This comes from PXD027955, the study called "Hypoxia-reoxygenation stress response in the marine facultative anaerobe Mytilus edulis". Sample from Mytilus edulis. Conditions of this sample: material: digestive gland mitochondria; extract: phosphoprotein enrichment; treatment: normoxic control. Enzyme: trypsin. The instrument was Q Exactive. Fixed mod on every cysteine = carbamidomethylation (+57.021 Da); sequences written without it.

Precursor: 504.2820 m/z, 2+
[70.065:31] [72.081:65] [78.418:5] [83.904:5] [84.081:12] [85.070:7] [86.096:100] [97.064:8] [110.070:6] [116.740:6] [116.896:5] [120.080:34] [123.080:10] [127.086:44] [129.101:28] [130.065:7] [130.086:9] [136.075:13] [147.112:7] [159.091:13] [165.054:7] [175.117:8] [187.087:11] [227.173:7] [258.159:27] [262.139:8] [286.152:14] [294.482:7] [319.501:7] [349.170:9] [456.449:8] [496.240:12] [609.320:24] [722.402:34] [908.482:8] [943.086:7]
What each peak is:
mz,ion
147.11,y1
262.14,y2
349.17,y3
496.24,y4
609.32,y5
722.40,y6
908.48,y7
286.15,b2
129.10,y1-H2O
130.09,y1-NH3
258.16,a2
227.17,int(LL)
72.08,imm(V)
84.08,imm(K-NH3)
86.10,imm(L/I)
120.08,imm(F)
159.09,imm(W)
Candidates:
1) VWLLFSDK (confidence 0.99)
Theoretical neutral mass: 1006.5488 Da | Precursor mass error: +0.7 ppm | Share of listed intensity explained: 67% | Bonds covered: 7 of 7 | Source protein: SLC22A4_5 (MEDL_68731, A0A8S3VJY2) | Residues: 325-332 | Neutral mass: 1006.549 Da | Order not fixed by the main ion series: none